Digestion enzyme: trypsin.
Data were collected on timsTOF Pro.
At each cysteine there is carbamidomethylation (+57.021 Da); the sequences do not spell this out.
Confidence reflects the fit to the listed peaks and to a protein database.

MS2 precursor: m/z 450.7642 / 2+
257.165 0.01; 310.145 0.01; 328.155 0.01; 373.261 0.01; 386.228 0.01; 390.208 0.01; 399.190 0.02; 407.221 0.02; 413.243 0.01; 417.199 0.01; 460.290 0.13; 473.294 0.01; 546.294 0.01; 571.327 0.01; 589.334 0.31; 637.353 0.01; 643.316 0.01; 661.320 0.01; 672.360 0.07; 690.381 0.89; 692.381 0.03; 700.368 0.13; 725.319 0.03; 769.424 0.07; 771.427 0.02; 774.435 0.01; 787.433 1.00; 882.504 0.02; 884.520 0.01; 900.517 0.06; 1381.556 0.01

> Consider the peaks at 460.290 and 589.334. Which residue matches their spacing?
The match is glutamate (E): gap 129.044, residue mass 129.043.

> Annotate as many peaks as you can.
257.17 y2-NH3
373.26 y3
417.20 int TESV
460.29 y4
571.33 y5-H2O
589.33 y5
690.38 y6
769.42 y7-H2O
787.43 y7
900.52 precursor

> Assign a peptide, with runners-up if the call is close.
* LPTESVVR (confidence 99%)